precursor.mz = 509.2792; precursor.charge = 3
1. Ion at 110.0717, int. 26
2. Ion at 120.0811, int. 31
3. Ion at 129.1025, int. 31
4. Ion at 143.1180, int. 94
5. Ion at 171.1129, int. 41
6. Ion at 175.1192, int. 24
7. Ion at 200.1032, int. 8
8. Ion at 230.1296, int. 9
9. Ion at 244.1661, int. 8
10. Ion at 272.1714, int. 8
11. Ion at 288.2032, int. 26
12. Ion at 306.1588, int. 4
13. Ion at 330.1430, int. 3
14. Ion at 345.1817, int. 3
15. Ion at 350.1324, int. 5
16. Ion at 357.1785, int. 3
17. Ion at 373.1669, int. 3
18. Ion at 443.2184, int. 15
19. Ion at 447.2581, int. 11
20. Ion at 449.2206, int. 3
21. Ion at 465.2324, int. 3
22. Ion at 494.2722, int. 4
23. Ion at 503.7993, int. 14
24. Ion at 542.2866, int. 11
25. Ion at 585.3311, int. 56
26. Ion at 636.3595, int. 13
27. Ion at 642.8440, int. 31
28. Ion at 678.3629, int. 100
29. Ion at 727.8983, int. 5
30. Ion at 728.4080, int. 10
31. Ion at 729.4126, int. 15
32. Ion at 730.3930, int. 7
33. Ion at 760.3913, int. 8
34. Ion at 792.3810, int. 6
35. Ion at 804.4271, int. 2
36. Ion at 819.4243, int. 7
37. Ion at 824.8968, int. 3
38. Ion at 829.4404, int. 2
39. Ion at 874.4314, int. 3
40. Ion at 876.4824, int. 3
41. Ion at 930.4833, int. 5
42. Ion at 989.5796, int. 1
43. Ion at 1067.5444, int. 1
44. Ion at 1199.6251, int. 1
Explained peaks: 175.1192 y1; 636.3595 y6; 447.2581 y8^2+; 503.7993 y9^2+; 585.3311 y10^2+; 642.8440 y11^2+; 678.3629 y12^2+; 727.8983 y13^2+; 171.1129 b2; 357.1785 b4; 494.2722 b9^2+; 876.4824 y8-NH3; 143.1180 a2; 350.1324 int. ADY; 110.0717 imm. H
Sequence: AVADYLTRPHLGGR
Probability correct: 0.99
Mods: none
Theoretical neutral mass: 1524.8161 Da
Explained intensity: 64%
Bond coverage: 9 of 13
Protein: Transcription factor AP-2 gamma (Tfap2c, Q61312)
Species: Mus musculus
Residues whose order the peaks leave open: T7-R8, H10-G13

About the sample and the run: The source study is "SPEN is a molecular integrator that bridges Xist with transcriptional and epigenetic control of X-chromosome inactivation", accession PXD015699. The sample was prepared from Mus musculus. Experimental condition: material: nuclear extract; extract: GFP-trap immunoprecipitate. The protease here was trypsin. Data were collected with HCD fragmentation on Q Exactive HF-X.